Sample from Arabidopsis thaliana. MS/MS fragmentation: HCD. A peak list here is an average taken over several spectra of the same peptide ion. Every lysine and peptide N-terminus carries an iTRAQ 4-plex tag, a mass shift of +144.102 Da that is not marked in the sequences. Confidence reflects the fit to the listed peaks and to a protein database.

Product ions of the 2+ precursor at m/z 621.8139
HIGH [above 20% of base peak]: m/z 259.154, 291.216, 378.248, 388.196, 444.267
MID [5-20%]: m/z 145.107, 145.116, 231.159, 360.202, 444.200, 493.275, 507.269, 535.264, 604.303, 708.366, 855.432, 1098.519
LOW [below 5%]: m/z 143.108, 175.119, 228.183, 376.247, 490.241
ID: NEFSQDSK 0.99
Mods: only the fixed ones
Molecular formula: C47[13C]6H83N13[15N]2O19
Intensity explained: 75%
Bond coverage: 6 of 7
Protein: Rhodanese-like domain-containing protein 9, chloroplastic (STR9, O48529)
Stretches of unproven order: S4-Q5
Interpreted peaks: 145.107 -> intact tag | 231.159 -> a1 | 259.154 -> b1 | 291.216 -> y1 | 360.202 -> a2 | 378.248 -> y2 | 388.196 -> b2 | 493.275 -> y3 | 507.269 -> a3 | 535.264 -> b3 | 708.366 -> y5 | 855.432 -> y6